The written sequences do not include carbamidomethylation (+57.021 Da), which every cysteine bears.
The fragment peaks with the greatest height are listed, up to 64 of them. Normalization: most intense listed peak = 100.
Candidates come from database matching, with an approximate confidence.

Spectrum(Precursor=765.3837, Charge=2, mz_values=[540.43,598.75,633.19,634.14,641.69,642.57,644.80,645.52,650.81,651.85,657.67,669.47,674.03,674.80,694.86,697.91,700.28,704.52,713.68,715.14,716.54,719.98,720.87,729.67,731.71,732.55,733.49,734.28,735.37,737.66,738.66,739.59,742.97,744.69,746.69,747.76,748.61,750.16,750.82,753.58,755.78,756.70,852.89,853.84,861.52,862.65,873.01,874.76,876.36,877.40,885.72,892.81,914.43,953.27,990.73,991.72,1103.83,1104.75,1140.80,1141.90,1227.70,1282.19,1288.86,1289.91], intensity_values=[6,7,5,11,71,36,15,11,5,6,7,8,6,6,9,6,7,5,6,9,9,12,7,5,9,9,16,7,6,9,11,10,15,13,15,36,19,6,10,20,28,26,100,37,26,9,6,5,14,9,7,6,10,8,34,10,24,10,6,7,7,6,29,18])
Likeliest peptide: LQGQLETDLNDAGR (0.90)
Modifications: none; Calculated mass: 1528.7481 Da; Mass error: +3.1 ppm; Intensity explained: 31%; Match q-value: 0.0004; Measured neutral mass: 1528.753 Da; Order not fixed by the main ion series: L1-Q2, G3-Q4, T7-D8, L9-D11, A12-R14
Peak annotations:
- 540.43: b5
- 641.69: a6
- 645.52: y6
- 669.47: b6
- 753.58: b7-NH3
- 861.52: y8
- 862.65: y8 13C
- 885.72: b8
- 990.73: y9
- 991.72: y9 13C
- 1103.83: y10
- 1104.75: y10 13C
- 1227.70: b11
- 1288.86: y12
- 1289.91: y12 13C

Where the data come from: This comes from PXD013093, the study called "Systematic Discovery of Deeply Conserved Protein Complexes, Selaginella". Sample organism: Selaginella moellendorffii. Digestion protease: trypsin. Mass spectrometer used: Orbitrap Fusion Lumos. Expect fragment mass errors of up to 0.5 m/z.